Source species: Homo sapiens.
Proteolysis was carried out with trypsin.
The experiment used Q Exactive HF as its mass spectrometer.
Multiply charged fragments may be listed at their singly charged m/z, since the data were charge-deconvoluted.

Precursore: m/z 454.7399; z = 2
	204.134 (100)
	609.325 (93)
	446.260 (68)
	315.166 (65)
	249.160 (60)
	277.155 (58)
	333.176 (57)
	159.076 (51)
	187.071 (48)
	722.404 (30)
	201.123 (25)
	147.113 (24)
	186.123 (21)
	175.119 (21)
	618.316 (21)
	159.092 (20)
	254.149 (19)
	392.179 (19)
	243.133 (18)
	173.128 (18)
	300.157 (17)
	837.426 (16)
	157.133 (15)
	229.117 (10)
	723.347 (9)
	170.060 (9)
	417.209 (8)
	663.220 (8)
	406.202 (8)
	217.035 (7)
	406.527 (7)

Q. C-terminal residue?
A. It is lysine (K).

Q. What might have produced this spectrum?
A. ADLYLEGK
Posterior probability: 99%

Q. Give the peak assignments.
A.
m/z 204.134: y2
m/z 609.325: y5
m/z 446.260: y4
m/z 315.166: y3-H2O
m/z 249.160: internal LY-CO
m/z 277.155: internal LY
m/z 333.176: y3
m/z 159.076: a2
m/z 187.071: b2
m/z 722.404: y6
m/z 201.123: internal DL-CO
m/z 147.113: y1
m/z 186.123: y2-H2O
m/z 392.179: internal DLY
m/z 243.133: internal LE
m/z 300.157: b3
m/z 837.426: y7
m/z 229.117: internal DL